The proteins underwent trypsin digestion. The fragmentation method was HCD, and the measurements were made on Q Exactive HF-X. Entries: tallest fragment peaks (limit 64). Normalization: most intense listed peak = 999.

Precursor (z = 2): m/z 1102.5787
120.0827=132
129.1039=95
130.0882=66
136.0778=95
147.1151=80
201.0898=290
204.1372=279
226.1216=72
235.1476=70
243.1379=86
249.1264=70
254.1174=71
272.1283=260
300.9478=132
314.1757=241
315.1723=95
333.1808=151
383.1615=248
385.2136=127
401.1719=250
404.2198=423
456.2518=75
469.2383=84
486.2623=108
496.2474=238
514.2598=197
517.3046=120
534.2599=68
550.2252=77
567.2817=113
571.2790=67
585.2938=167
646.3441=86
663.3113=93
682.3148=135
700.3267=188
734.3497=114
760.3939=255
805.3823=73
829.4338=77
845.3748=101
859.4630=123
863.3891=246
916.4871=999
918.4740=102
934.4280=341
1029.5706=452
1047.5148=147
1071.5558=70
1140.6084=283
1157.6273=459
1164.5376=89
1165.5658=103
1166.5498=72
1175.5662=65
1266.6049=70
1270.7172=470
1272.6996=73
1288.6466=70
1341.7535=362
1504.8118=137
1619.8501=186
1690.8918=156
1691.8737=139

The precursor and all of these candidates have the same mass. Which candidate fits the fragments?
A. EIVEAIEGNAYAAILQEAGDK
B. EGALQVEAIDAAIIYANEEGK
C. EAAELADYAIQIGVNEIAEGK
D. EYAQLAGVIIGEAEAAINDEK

EAAELADYAIQIGVNEIAEGK (C). Count of matched b and y ions: 3 for A, 3 for B, 26 for C and 2 for D.

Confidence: 0.99
Annotated peaks:
y9 916.4871
y12 1270.7172
y11 1157.6273
y10 1029.5706
y4 404.2198
y13 1341.7535
b9 934.4280
b2 201.0898
y11-NH3 1140.6084
y2 204.1372
b3 272.1283
y7 760.3939
b4 401.1719
b4-H2O 383.1615
b8 863.3891
int. AEL 314.1757
b5-H2O 496.2474
b5 514.2598
b7 700.3267
y15 1619.8501
b6 585.2938
y16 1690.8918
y3 333.1808
b10 1047.5148
y14 1504.8118
b7-H2O 682.3148
int. AAEL 385.2136
y8 859.4630
y5 517.3046
b6-H2O 567.2817
a5 486.2623
b8-H2O 845.3748
Imm-Y 136.0778
y3-H2O 315.1723
y1-H2O 129.1039
y6 646.3441
int. EL 243.1379
y1 147.1151
int. VNEI 456.2518
b3-H2O 254.1174
y1-NH3 130.0882
b11 1175.5662